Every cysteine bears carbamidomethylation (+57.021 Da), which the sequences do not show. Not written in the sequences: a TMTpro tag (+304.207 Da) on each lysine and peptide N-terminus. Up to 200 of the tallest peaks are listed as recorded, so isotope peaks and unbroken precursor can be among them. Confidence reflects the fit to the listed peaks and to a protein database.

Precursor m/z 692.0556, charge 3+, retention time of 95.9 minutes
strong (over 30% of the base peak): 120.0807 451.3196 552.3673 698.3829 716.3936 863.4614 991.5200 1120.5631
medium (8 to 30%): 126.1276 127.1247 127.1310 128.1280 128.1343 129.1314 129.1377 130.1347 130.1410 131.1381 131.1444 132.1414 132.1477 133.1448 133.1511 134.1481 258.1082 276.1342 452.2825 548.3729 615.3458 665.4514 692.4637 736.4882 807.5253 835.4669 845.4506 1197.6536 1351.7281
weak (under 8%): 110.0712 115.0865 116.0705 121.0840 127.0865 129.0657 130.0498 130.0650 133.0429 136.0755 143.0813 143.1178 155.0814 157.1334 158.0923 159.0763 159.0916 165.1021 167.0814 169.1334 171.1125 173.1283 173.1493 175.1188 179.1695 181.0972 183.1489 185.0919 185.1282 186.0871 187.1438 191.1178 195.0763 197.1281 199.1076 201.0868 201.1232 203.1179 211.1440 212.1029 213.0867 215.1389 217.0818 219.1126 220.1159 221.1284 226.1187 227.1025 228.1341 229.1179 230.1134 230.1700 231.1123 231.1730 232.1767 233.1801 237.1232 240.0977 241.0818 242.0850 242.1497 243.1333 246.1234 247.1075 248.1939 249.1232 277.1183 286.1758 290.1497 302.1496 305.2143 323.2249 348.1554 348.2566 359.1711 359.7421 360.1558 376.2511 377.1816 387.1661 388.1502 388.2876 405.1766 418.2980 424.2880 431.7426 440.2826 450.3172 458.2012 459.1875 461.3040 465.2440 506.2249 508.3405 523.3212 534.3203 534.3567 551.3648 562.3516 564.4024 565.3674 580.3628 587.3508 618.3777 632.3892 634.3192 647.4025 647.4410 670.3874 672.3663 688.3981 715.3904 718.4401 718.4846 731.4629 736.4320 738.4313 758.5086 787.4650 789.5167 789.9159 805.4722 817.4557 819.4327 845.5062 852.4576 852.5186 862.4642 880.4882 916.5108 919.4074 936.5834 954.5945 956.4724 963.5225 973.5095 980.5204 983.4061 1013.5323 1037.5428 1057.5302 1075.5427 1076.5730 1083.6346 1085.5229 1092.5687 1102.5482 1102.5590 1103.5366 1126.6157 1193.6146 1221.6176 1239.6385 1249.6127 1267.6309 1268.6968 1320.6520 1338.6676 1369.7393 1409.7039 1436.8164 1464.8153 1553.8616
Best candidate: FYTFQEFAALTK (confident)
Elemental formula: C88[13C]14H150N16[15N]4O25
Calculated monoisotopic mass: 2073.1432 Da
Error: +0.8 ppm
Explained intensity: 82%
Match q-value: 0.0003
From protein: PTPRF interacting protein alpha 2 (Ppfia2, A0ABK0LRL6)
Organism: Rattus norvegicus
Neutral mass: 2073.145 Da
Order not shown by the fragments: none
Explained peaks:
ion	m/z
y1	451.3196
y2	552.3673
y3	665.4514
y4	736.4882
y5	807.5253
y6	954.5945
y7	1083.6346
b1	452.2825
b2	615.3458
b3	716.3936
b4	863.4614
b5	991.5200
b6	1120.5631
b7	1267.6309
b8	1338.6676
b9	1409.7039
y2-H2O	534.3567
y3-H2O	647.4410
y4-H2O	718.4846
y4-H2O^2	359.7421
y5-H2O	789.5167
y6-H2O	936.5834
b3-H2O	698.3829
b4-H2O	845.4506
b5-H2O	973.5095
b6-H2O	1102.5482
b6-NH3	1103.5366
b7-H2O	1249.6127
b8-H2O	1320.6520
a1	424.2880
a2	587.3508
a3	688.3981
a4	835.4669
a5	963.5225
a6	1092.5687
a7	1239.6385
internal AA-CO	115.0865
internal AA	143.0813
internal AL-CO	157.1334
internal AL	185.1282
internal LT-CO	187.1438
internal FA-CO	191.1178
internal LT-H2O	197.1281
internal LT	215.1389
internal FA	219.1126
internal TF-CO	221.1284
internal QE-CO	230.1134
internal TF-H2O	231.1123
internal QE-H2O	240.0977
internal TF	249.1232
internal QE	258.1082
internal FQ	276.1342
internal EF	277.1183
internal ALT	286.1758
internal FAA	290.1497
internal EFA	348.1554
internal TFQ-H2O	359.1711
internal TFQ	377.1816
internal FQE-H2O	387.1661
internal FQE	405.1766
internal TFQE	506.2249
F immonium	120.0807
Y immonium	136.0755
whole tag	305.2143
tag reporter	126.1276
tag reporter	127.1247
tag reporter	127.1310
tag reporter	128.1280
tag reporter	128.1343
tag reporter	129.1314
tag reporter	129.1377
tag reporter	130.1347
tag reporter	130.1410
tag reporter	131.1381
tag reporter	131.1444
tag reporter	132.1414
tag reporter	132.1477
tag reporter	133.1448
tag reporter	133.1511
tag reporter	134.1481
F immonium isotope	121.0840
internal FA isotope	220.1159

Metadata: Sample origin: Rattus norvegicus. Sample conditions: material: hippocampus; time: young adult (8 weeks old at start); tmt mix: ethanol gavage and water gavage rats; fraction: 19. Enzyme: trypsin. MS instrument: Q Exactive HF.